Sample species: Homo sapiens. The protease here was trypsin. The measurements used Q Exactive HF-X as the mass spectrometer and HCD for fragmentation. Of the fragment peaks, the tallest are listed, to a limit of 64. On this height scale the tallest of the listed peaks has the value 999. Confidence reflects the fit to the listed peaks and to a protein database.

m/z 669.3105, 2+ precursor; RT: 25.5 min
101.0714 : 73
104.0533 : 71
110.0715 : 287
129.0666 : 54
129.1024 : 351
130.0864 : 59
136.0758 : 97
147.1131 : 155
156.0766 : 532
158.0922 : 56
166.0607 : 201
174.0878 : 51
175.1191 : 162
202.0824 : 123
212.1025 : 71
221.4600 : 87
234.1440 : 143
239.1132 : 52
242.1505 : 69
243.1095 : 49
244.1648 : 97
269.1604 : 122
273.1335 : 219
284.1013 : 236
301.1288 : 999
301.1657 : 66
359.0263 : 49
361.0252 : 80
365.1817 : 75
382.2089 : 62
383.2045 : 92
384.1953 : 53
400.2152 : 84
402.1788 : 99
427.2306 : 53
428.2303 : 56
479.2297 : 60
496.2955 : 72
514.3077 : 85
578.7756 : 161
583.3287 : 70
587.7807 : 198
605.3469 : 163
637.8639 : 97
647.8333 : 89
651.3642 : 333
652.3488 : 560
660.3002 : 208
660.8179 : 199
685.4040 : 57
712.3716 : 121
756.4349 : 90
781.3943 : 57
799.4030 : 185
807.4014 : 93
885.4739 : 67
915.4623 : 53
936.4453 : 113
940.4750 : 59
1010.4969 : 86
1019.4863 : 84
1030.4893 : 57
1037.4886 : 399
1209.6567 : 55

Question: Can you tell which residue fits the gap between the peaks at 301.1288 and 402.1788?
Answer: Observed 101.0500, residue mass 101.0477, matched to threonine (T).

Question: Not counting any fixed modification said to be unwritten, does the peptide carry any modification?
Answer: No, none.

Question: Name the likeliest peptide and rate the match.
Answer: YHTESLQNMSK (very high, 99%)

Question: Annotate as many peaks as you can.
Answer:
ion	m/z
Imm-Q	101.0714
Imm-M	104.0533
Imm-H	110.0715
y1-H2O	129.1024
y1-NH3	130.0864
Imm-Y	136.0758
y1	147.1131
y2	234.1440
a2	273.1335
b2	301.1288
y3	365.1817
b3	402.1788
y4	479.2297
y10-H2O(2+)	578.7756
y10(2+)	587.7807
parent-H2O(2+)	660.3002
y7	807.4014
y8	936.4453
y9-H2O	1019.4863
y9	1037.4886

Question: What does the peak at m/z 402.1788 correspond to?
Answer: The peak at m/z 402.1788 is the ion b3, which here means the first 3 residues (YHT), charge 1+.